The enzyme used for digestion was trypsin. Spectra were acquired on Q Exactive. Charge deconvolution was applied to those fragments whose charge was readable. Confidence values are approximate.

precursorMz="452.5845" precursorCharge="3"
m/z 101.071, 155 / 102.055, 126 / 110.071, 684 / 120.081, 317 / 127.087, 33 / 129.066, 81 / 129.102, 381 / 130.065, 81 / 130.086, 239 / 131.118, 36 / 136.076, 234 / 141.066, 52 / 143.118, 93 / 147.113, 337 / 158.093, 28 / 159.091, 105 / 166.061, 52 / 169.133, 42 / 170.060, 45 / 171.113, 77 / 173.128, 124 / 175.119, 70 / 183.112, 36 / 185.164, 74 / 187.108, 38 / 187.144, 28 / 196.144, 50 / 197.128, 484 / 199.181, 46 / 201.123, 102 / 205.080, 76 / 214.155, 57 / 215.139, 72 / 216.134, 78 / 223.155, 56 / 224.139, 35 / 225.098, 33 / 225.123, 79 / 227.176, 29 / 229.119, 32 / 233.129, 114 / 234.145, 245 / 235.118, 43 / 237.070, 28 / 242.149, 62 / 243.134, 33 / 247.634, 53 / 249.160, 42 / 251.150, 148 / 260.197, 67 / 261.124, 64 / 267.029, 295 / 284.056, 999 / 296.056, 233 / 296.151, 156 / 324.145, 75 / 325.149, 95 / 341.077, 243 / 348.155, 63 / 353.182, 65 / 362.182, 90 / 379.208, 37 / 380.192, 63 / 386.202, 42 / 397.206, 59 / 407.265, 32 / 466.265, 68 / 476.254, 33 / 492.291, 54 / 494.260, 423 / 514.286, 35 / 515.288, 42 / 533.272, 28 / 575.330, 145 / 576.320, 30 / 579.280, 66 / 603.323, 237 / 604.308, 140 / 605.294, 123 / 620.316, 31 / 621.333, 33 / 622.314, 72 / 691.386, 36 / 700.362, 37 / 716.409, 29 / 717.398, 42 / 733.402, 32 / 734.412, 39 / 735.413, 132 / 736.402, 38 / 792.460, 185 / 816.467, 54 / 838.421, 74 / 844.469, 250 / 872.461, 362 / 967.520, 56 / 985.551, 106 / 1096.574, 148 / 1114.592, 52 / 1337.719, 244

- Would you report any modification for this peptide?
  No modifications to list.

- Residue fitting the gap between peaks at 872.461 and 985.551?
  The peaks are 113.090 apart, matching leucine or isoleucine (L/I) with residue mass 113.084.

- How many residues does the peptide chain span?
  It contains 11 residues.

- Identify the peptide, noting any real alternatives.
  QLEIHLQPYSK 90%

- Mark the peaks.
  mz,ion
101.071,a1
102.055,immonium E
110.071,immonium H
129.102,y1-H2O
130.086,y1-NH3
136.076,immonium Y
147.113,y1
214.155,a2
215.139,LE-CO internal
216.134,y2-H2O
223.155,IH-CO internal
224.139,b2-H2O
225.123,b2-NH3
233.129,PY-CO internal
234.145,y2
242.149,b2
243.134,LE internal
247.634,y4 2+
251.150,IH internal
261.124,PY internal
348.155,PYS internal
353.182,b3-H2O
362.182,EIH-H2O internal
379.208,HLQ internal
380.192,EIH internal
397.206,y3
466.265,b4-H2O
476.254,y4-H2O
492.291,IHLQ internal
494.260,y4
603.323,b5-H2O
604.308,b5-NH3
605.294,y5-NH3
621.333,b5
622.314,y5
716.409,b6-H2O
717.398,b6-NH3
734.412,b6
735.413,y6
844.469,b7-H2O
872.461,y7
967.520,y8-H2O
985.551,y8
1096.574,y9-H2O
1114.592,y9

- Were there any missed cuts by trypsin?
  No, none.

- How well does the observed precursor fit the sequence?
  The error is +5.3 ppm, given a calculated m/z of 452.5821.

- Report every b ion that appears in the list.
  b2, b5 and b6.